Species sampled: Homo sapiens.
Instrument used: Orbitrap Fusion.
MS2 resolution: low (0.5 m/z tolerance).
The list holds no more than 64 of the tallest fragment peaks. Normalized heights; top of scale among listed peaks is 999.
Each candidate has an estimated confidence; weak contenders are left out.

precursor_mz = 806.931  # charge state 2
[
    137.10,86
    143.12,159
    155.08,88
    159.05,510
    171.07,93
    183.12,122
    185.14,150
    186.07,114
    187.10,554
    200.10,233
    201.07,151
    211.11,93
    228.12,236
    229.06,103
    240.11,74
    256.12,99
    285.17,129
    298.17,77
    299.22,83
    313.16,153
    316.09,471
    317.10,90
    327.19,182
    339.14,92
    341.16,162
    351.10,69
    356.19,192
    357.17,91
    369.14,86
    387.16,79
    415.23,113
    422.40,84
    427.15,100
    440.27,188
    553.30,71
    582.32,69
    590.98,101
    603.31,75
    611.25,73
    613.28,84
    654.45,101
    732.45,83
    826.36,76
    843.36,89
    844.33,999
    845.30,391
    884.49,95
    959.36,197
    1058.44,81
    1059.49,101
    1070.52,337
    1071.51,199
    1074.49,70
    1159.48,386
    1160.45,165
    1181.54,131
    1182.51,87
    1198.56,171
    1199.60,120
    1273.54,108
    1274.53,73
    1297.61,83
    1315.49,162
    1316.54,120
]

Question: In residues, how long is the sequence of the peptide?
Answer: Peptide length = 15 residues.

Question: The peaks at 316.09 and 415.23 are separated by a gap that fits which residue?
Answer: Observed 99.14, residue mass 99.07, matched to valine (V).

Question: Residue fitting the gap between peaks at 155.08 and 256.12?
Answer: The distance between the peaks is 101.04, which fits the residue mass of threonine (T), 101.05.

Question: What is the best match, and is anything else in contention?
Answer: SVEVQGETETIIATK(+8) 0.99

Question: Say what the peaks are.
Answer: 137.10: y1-H2O, 155.08: y1, 159.05: a2, 187.10: b2, 256.12: y2, 298.17: b3-H2O, 316.09: b3, 327.19: y3, 387.16: a4, 415.23: b4, 440.27: y4, 553.30: y5, 582.32: b6-H2O, 654.45: y6, 884.49: y8, 959.36: b9, 1070.52: y10, 1071.51: y10 isotope, 1181.54: y11-NH3, 1182.51: y11-NH3 isotope, 1198.56: y11, 1199.60: y11 isotope, 1297.61: y12

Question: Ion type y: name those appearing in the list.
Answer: y1, y2, y3, y4, y5, y6, y8, y10, y11 and y12.

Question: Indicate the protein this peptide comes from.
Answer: General vesicular transport factor p115 (USO1, O60763), residues 828 to 842.